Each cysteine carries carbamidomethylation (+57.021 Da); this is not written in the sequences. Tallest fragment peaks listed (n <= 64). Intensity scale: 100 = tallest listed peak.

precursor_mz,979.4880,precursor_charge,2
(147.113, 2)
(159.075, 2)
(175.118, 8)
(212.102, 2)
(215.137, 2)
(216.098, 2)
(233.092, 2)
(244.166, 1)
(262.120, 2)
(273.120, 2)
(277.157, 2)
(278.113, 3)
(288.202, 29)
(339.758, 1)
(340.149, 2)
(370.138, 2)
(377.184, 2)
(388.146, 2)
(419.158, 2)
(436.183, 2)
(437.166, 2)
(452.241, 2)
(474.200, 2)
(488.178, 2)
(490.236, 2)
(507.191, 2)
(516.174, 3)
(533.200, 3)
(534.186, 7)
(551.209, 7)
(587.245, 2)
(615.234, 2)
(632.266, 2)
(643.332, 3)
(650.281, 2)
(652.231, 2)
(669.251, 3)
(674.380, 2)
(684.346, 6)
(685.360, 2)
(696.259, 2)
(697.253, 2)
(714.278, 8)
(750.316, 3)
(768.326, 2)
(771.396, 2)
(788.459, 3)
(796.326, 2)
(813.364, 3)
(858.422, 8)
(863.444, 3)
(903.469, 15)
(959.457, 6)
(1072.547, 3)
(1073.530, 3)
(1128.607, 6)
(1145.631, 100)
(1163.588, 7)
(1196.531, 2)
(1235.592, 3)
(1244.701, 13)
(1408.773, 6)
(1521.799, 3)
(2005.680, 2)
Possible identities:
1. YDGTNYVPNFLSLADIR: 90%
Precursor mass error: +1.7 ppm
Bonds covered: 7 of 16
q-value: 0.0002
Organism: Bdellovibrio bacteriovorus
Precursor neutral mass: 1956.961 Da
Residues the ladder does not order: Y1-T4, P8-L11, S12-D15
Peaks accounted for:
175.118 → y1+
288.202 → y2+
674.380 → y6+
1145.631 → y10+
1244.701 → y11+
1521.799 → y13+
437.166 → b4+
551.209 → b5+
714.278 → b6+
1128.607 → y10-NH3+
419.158 → b4-H2O+
533.200 → b5-H2O+
534.186 → b5-NH3+
696.259 → b6-H2O+
159.075 → internal-GT
212.102 → internal-PN
216.098 → internal-TN
262.120 → internal-NF
273.120 → internal-GTN
278.113 → internal-NY
377.184 → internal-NYV
388.146 → internal-DGTN
436.183 → internal-GTNY

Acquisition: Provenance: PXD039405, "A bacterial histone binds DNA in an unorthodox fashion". Experimental condition: organism: Bdellovibrio bacteriovorus; material: cells; extract: whole cell extract; method: Q Exactive, HCD, 120 min gradient. The digesting enzyme was trypsin. Ions fragmented via HCD.